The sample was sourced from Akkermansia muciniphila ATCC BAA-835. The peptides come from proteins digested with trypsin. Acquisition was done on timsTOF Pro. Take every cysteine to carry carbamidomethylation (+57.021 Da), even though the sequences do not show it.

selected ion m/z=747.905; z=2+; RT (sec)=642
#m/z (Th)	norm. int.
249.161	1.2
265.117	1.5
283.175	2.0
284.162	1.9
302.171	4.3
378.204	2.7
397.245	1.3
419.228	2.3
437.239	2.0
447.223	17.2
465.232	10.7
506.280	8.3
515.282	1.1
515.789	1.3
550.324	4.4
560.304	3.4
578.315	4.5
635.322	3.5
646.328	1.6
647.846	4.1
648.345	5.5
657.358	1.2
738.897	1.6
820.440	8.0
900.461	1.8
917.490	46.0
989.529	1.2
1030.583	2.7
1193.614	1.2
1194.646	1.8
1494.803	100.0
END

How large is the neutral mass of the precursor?
First m/z − 1.00728, then × 2: 1493.795 Da.

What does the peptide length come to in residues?
The peptide has 13 residues.

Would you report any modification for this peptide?
Modifications to report: none.

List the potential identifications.
1. SITYLPGKEPHPR | 0.99

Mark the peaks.
265.117 -> int. TY | 283.175 -> int. PGK | 284.162 -> b3-H2O | 302.171 -> b3 | 437.239 -> a4 | 447.223 -> b4-H2O | 465.232 -> b4 | 506.280 -> y4 | 515.789 -> y9^2 | 550.324 -> a5 | 560.304 -> b5-H2O | 578.315 -> b5 | 635.322 -> y5 | 646.328 -> int. PGKEPH | 647.846 -> y11^2 | 648.345 -> y11^2 isotope | 657.358 -> b6-H2O | 738.897 -> parent-H2O^2 | 820.440 -> y7 | 900.461 -> y8-NH3 | 917.490 -> y8 | 989.529 -> b9 | 1030.583 -> y9 | 1494.803 -> parent

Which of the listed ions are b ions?
b3, b4, b5 and b9.

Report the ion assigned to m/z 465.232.
The peak at m/z 465.232 comes from b4, that is, the first 4 residues (SITY), charge 1+.

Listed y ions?
y4, y5, y7, y8, y9 and y11.